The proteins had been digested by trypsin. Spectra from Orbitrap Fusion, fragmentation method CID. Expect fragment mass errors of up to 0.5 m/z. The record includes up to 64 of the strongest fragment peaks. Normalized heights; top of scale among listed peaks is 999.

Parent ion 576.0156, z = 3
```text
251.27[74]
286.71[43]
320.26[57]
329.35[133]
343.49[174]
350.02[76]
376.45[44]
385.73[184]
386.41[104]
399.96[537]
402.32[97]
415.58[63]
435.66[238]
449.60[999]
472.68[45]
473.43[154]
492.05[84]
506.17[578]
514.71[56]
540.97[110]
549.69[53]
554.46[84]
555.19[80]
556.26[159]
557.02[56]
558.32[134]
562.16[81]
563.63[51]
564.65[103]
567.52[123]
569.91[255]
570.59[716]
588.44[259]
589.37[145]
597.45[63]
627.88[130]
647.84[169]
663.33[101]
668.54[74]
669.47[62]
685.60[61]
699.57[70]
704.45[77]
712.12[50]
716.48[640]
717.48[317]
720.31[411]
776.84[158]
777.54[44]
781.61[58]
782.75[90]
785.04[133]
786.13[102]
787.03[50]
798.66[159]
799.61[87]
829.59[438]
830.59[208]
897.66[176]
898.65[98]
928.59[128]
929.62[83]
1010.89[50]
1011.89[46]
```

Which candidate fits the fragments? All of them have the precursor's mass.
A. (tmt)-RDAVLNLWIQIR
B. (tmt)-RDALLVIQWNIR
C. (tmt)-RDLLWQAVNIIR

Candidate B: (tmt)-RDALLVIQWNIR.

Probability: 0.99
Assigned peaks:
449.60  b6++
716.48  y5+
506.17  b7++
399.96  b5++
829.59  y6+
720.31  b10++
717.48  y5+ 13C
588.44  y4+
830.59  y6+ 13C
897.66  b6+
343.49  b4++
798.66  b5+
776.84  b11++
473.43  a2+
928.59  y7+
386.41  b1+
663.33  b9++
898.65  b6+ 13C
402.32  y3+
799.61  b5+ 13C
554.46  b3-H2O+
929.62  y7+ 13C
668.54  b4-NH3+
251.27  b2++
415.58  y6++
685.60  b4+
781.61  b5-NH3+
1010.89  b7+